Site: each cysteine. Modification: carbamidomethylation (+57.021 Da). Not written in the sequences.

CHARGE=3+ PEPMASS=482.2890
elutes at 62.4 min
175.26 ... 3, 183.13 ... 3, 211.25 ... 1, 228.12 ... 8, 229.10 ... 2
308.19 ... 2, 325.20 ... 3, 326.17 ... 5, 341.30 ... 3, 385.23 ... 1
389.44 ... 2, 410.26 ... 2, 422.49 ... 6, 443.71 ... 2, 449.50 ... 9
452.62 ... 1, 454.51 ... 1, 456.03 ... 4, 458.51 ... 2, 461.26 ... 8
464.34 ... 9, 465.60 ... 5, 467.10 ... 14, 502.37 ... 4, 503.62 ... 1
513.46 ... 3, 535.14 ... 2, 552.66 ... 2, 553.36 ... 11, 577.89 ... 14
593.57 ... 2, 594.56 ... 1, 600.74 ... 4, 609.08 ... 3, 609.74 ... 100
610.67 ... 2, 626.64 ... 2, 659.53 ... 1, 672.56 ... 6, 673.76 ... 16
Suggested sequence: VKLGDIM(+15.99)GLLNKK
Certainty: 99%
Modifications: oxidation on M7; Monoisotopic mass: 1443.8483 Da; Explained intensity: 60%; Neutral mass: 1443.845 Da
What each peak is:
- 228.12: b(2)
- 341.30: b(3)
- 449.50: y(12)+++
- 467.10: y(8)++
- 502.37: y(4)
- 513.46: b(5)
- 609.74: y(11)++
- 672.56: y(6)
- 673.76: y(12)++

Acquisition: The sample derives from Arabidopsis thaliana. Conditions of this sample: material: plasma membrane fraction, GFP-trap co-immunoprecipitate. The protease used was trypsin. For these measurements the instrument was LTQ Orbitrap Elite and fragmentation was done by CID. Low-resolution MS/MS; allow 0.5 m/z on fragment masses.